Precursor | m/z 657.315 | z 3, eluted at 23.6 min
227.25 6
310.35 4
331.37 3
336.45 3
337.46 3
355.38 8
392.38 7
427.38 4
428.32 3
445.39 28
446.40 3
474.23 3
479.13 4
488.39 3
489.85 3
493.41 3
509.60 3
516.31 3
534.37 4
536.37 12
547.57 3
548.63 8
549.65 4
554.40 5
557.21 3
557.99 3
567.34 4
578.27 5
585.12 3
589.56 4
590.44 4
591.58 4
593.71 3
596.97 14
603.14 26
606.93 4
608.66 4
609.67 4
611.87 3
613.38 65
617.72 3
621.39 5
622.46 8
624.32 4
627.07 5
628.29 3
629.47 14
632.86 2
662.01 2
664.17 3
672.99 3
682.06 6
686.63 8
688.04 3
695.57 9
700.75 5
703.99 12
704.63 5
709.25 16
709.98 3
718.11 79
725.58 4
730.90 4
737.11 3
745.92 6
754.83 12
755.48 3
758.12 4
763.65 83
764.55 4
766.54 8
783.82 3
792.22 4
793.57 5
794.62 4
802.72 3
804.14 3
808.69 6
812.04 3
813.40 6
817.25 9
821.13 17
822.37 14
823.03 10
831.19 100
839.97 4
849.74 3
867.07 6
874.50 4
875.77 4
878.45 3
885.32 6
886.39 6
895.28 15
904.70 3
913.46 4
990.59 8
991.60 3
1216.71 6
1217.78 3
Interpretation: (cam)-SGKDPNHFRPAGLPEKY [leaning]
Observed mass: 1968.923 Da
Fragment ions: b4 at 445.39, b4 13C at 446.40, y4 at 536.37, b16(3+) or b10(2+) at 596.97, b13-H2O(2+) or b13-NH3(2+) at 709.25, b13(2+) at 718.11, y13-H2O(2+) or y13-NH3(2+) at 754.83, y13(2+) at 763.65, b14(2+) at 766.54, y14(2+) at 821.13, b15(2+) at 831.19, y8 at 874.50, b16(2+) at 895.28

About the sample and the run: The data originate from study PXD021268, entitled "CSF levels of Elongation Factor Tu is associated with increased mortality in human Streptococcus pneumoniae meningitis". Taxon: Homo sapiens. Experimental condition: material: cerebrospinal fluid; clinical group: pneumococcal meningitis; time: hospital admission, before antibiotics. Cleaved with trypsin. The peptide ions were fragmented by CID; the mass spectrometer was LTQ Orbitrap. Fragment tolerance: 0.5 m/z.